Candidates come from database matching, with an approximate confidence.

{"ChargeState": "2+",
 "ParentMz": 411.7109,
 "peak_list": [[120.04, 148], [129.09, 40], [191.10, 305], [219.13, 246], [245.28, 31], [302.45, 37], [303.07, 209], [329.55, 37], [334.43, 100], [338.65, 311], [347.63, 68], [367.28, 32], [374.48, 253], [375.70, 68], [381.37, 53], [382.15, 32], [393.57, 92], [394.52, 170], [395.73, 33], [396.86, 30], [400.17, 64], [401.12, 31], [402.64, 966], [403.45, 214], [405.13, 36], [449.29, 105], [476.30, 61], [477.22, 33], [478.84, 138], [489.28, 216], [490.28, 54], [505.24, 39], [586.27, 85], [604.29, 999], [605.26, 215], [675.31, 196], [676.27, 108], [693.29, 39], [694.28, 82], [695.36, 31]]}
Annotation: y4 489.28, y4²⁺ 245.28, y5 +D 604.29, y6 +A 675.31, b2 +FA 219.13, b4 +DD 449.29, y1-H2O 129.09, y5-H2O 586.27, a2 191.10, y2 or y5²⁺ 303.07, y6²⁺ or b6²⁺ 338.65, precursor-H2O²⁺ 402.64, y4 isotope 490.28, y5 isotope 605.26
Peptide: FADDARK - 99%
PTMs: none; Molecular formula: C35H55N11O12; Calculated monoisotopic mass: 821.4032 Da; Precursor error: +5.0 ppm; Bond coverage: 4 of 6; Source protein: Transaldolase (BEMITA_LOCUS5308, A0A7S5HG88); Species: Bemisia tabaci; Precursor neutral mass: 821.407 Da; Order taken from the database: A5-K7

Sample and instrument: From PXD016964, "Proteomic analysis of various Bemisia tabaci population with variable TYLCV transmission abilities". Species: Bemisia tabaci. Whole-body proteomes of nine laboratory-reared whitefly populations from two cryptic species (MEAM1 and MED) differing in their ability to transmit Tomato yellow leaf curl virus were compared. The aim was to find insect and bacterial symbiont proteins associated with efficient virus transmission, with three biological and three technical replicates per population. Sample details: material: whole adult insects; medium: cotton seedlings. Protease for the digest: trypsin. Instrument | LTQ Orbitrap Velos. Expect fragment mass errors of up to 0.5 m/z.